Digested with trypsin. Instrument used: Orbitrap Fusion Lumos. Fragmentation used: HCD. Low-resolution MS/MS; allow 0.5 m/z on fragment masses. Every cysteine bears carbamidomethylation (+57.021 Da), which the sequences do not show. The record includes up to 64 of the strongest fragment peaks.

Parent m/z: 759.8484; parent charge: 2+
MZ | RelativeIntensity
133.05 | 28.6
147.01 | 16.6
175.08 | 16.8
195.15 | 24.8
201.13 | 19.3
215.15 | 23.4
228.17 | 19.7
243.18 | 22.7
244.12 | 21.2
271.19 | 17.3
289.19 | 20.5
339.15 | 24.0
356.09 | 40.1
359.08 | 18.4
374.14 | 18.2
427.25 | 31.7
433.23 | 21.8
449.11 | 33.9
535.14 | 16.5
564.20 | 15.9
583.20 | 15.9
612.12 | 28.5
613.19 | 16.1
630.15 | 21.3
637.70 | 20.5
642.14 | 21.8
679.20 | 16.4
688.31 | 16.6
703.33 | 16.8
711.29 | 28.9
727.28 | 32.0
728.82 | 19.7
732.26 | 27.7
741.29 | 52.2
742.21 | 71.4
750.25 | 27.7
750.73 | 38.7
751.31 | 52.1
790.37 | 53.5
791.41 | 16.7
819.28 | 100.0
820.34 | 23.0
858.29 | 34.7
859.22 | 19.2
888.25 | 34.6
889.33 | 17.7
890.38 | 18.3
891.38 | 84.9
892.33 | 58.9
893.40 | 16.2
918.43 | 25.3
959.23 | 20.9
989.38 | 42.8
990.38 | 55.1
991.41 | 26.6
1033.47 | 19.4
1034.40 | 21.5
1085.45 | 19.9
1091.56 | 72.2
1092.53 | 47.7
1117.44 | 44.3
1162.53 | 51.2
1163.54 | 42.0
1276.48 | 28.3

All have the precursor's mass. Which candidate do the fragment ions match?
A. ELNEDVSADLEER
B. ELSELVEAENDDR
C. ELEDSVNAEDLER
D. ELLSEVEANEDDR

Which one? A, ELNEDVSADLEER.

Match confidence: confident
Matched peaks: 819.28 (y(7)) | 1162.53 (y(10)) | 1163.54 (y(10) iso1) | 750.73 (parent-H2O²⁺) | 858.29 (b(8)) | 1276.48 (y(11)) | 732.26 (y(6)) | 918.43 (y(8)) | 339.15 (b(3)-H2O) | 215.15 (a(2)) | 820.34 (y(7) iso1) | 243.18 (b(2)) | 433.23 (y(3)) | 1033.47 (y(9)) | 859.22 (b(8) iso1) | 175.08 (y(1)) | 583.20 (b(5)-H2O)